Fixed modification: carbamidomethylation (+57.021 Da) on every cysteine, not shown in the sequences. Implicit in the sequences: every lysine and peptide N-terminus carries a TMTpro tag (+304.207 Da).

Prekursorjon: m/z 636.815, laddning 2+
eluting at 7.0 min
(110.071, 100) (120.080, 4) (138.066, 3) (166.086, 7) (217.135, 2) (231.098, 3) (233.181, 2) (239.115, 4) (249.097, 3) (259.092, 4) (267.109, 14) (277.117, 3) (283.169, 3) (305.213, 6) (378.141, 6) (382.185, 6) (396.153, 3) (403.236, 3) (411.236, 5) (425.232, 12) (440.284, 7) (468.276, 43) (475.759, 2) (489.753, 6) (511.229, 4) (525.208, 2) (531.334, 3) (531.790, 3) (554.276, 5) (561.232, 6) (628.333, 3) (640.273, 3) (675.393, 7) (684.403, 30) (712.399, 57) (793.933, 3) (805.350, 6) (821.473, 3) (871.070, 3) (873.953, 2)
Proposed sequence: YPFHEEF
Confidence: 90%
Alternatives: none
Modifications: only the fixed ones
Cleavages seen: 5 of 6
Specificity: one end was not made by the enzyme
Order not fixed by the main ion series: P2-F3
Peak annotations:
  166.086 y1
  561.232 y4
  805.350 y6
  468.276 b1
  712.399 b3
  425.232 b4^2
  489.753 b5^2
  554.276 b6^2
  277.117 y2-H2O
  440.284 a1
  684.403 a3
  231.098 int. EE-CO
  239.115 int. HE-CO
  249.097 int. HE-H2O
  259.092 int. EE
  267.109 int. HE
  378.141 int. HEE-H2O
  382.185 int. PFH
  396.153 int. HEE
  511.229 int. PFHE
  640.273 int. PFHEE
  110.071 H immonium
  120.080 F immonium
  305.213 cleaved tag

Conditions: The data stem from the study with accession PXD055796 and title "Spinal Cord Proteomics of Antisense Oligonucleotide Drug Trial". Species of origin: Homo sapiens. The protease here was trypsin. The fragmentation method was HCD, and the measurements were made on Orbitrap Astral.